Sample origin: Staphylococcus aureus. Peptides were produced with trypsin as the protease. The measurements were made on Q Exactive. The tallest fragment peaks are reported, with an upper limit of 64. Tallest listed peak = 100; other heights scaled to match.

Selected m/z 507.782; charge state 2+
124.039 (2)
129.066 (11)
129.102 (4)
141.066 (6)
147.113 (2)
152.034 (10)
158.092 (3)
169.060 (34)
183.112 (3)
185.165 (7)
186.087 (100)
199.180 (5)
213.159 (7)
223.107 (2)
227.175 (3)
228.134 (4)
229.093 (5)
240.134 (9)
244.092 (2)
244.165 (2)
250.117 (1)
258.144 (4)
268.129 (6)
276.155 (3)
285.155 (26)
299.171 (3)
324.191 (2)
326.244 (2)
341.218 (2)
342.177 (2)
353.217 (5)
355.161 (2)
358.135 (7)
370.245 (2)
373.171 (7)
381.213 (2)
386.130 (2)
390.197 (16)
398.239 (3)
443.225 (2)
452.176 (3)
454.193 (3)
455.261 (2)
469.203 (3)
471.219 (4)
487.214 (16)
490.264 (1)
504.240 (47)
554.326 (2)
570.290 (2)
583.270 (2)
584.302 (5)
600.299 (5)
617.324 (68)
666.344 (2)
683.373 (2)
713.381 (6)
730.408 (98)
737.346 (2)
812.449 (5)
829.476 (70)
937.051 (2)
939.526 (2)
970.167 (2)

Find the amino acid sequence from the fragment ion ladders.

The precursor at m/z 507.782 with charge 2+ has a neutral mass of 1013.549 Da.

y-ion ladder, read starting at the C-terminus, from H2O plus a proton (19.018):
y1 147.113: +128.095 = K
y2 276.155: +129.042 = E
y3 390.197: +114.042 = N
y4 504.240: +114.043 = N
y5 617.324: +113.084 = L/I
y6 730.408: +113.084 = L/I
y7 829.476: +99.068 = V
From the last y ion up to MH+: 185.08 = tentatively A + N, or G + Q, order unknown

b series | from N-terminus | start H+ (1.007):
b2 186.087: +185.080 = tentatively A + N, or G + Q, order unknown
b3 285.155: +99.068 = V
b4 398.239: +113.084 = L/I

Combined: {185.080}VLLNNEK. These steps give only the mass of each gap. L = Leu or Ile.

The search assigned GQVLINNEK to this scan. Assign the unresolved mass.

185.080: GQ, 185.080 by calculation
Total: 1013.551 Da calculated, 1013.549 Da from the precursor.

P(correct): 99%
Matched peaks:
129.102,y1-H2O
147.113,y1
158.092,a2
169.060,b2-NH3
185.165,int. VL-CO
186.087,b2
199.180,int. LI-CO
213.159,int. VL
227.175,int. LI
228.134,int. QV
229.093,int. NN
244.092,int. NE
258.144,y2-H2O
268.129,b3-NH3
276.155,y2
285.155,b3
326.244,int. VLI
341.218,int. QVL
342.177,int. INN
358.135,int. NNE
370.245,a4
373.171,y3-NH3
381.213,b4-NH3
390.197,y3
398.239,b4
455.261,int. LINN
471.219,int. INNE
487.214,y4-NH3
504.240,y4
600.299,y5-NH3
617.324,y5
713.381,y6-NH3
730.408,y6
812.449,y7-NH3
829.476,y7
939.526,y8-H2O